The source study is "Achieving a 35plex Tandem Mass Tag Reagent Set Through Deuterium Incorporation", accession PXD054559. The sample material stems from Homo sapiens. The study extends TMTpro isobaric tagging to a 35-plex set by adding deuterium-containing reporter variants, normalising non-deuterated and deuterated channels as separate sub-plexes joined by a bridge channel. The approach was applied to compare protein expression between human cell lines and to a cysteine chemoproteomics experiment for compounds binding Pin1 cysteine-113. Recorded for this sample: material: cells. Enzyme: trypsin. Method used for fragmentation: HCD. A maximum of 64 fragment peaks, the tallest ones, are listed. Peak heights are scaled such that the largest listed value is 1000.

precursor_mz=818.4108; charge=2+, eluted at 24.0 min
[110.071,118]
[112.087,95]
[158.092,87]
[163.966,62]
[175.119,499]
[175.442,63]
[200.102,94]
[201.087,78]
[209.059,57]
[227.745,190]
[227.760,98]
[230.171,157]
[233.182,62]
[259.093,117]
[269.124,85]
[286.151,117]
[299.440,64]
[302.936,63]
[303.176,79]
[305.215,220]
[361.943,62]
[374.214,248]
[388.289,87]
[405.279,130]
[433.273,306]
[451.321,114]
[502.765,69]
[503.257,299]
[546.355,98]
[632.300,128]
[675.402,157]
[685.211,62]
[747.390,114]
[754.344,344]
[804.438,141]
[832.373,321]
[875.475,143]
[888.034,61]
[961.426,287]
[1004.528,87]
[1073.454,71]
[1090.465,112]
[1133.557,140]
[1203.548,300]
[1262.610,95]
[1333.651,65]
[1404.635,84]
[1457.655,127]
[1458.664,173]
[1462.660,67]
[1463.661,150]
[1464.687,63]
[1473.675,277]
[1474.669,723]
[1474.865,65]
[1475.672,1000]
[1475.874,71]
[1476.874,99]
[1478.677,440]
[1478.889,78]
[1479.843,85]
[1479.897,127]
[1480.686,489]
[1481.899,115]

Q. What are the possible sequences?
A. [TMTpro]-QLEEAEEEAQR (prob. 99%)

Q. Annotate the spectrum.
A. 175.119 is y1 | 832.373 is y7 | 433.273 is b1 | 1203.548 is y10 | 503.257 is y4 | 961.426 is y8 | 374.214 is y3 | 305.215 is intact tag | 675.402 is b3 | 875.475 is b5 | 804.438 is b4 | 1133.557 is b7 | 405.279 is a1 | 632.300 is y5 | 286.151 is y2-NH3 | 1090.465 is y9 | 546.355 is b2 | 112.087 is imm R-NH3 | 1262.610 is b8 | 158.092 is y1-NH3 | 1004.528 is b6 | 303.176 is y2 | 1073.454 is y9-NH3 | 1333.651 is b9

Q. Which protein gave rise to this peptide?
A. Myosin-9 (MYH9, P35579), residues 1878 to 1888.

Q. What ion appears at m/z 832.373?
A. m/z 832.373: y7, the last 7 residues (AEEEAQR), charge 1+.